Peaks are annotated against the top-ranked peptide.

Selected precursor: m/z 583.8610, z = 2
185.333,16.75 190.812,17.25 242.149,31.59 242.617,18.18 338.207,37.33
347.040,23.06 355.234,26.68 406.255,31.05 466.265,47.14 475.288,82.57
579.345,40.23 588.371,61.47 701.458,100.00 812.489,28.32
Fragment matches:
m/z 242.149: LQ internal
m/z 338.207: b3
m/z 355.234: LLQ internal
m/z 406.255: y7-H2O++
m/z 466.265: b4
m/z 475.288: y4
m/z 579.345: b5
m/z 588.371: y5
m/z 701.458: y6
m/z 812.489: y7-NH3
Candidate: [-17.0265]-QLLQLLSQIK (prob. 90%)
Formula: C54H95N13O15; Calculated monoisotopic mass: 1165.7071 Da; Precursor mass error: +0.3 ppm; Backbone bonds with an ion: 4 of 9; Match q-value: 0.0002; Neutral mass: 1165.707 Da; Residues whose order the peaks leave open: Q1-L3, S7-K10

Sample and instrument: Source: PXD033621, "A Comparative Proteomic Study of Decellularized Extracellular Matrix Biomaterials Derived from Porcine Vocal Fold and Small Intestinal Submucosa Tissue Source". In terms of species, the sample is from Sus scrofa. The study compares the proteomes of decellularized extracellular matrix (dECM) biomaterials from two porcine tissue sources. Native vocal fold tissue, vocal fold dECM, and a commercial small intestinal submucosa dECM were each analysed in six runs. Sample details: material: small intestinal submucosa; treatment: decellularized (commercial). Digest: trypsin. Instrument used: Orbitrap Fusion.